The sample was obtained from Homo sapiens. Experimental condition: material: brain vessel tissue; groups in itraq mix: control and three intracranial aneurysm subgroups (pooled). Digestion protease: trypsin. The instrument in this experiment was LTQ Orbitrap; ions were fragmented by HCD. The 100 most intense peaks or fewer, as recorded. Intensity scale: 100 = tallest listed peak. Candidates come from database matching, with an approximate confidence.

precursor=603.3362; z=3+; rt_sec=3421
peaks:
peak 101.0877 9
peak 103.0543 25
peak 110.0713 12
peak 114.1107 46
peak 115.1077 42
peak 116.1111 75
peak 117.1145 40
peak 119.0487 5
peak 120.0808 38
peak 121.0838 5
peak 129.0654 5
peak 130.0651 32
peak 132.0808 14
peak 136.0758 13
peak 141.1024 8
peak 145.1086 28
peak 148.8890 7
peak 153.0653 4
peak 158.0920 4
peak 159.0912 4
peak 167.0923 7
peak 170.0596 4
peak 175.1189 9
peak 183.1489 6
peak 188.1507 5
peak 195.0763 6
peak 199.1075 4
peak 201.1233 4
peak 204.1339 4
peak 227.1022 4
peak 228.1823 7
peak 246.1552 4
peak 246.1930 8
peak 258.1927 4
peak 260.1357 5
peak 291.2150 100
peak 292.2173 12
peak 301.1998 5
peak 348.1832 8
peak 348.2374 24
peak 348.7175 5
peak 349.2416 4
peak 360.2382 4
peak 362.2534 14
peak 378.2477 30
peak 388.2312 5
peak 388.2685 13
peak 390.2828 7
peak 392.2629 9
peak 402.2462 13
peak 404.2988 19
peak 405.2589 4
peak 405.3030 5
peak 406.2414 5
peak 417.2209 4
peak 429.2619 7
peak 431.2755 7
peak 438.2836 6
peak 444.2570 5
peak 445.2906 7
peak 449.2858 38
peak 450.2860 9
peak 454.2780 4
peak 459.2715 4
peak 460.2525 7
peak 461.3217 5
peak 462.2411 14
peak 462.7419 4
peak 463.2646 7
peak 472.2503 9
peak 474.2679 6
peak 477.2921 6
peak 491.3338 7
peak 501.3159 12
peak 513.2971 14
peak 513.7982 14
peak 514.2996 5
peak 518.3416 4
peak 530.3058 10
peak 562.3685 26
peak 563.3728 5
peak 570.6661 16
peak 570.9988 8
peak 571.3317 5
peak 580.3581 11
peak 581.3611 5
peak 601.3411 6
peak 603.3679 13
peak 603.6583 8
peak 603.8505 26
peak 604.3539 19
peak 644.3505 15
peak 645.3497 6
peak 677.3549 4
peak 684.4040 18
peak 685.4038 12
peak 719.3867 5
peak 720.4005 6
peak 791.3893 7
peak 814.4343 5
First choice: (+144.10)-IGNTGGM(+15.99)LDNILASK(+144.10), probability 99%
Formula: C71[13C]6H134N20[15N]2O25S; Theoretical neutral mass: 1806.9753 Da; Mass error: +6.3 ppm; Share of listed intensity explained: 42%; Cleavages seen: 9 of 14; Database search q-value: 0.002; Residues whose order the peaks leave open: G2-N3, L8-I11
Assignments: 291.2150 y1 | 378.2477 y2 | 449.2858 y3 | 562.3685 y4 | 258.1927 b1 | 429.2619 b3 | 530.3058 b4 | 644.3505 b6 | 791.3893 b7 | 360.2382 y2-H2O | 431.2755 y3-H2O | 444.2570 y7-NH3++ | 145.1086 cleaved tag | 114.1107 tag reporter | 115.1077 tag reporter | 116.1111 tag reporter | 117.1145 tag reporter | 292.2173 y1 isotope | 450.2860 y3 isotope | 563.3728 y4 isotope | 645.3497 b6 isotope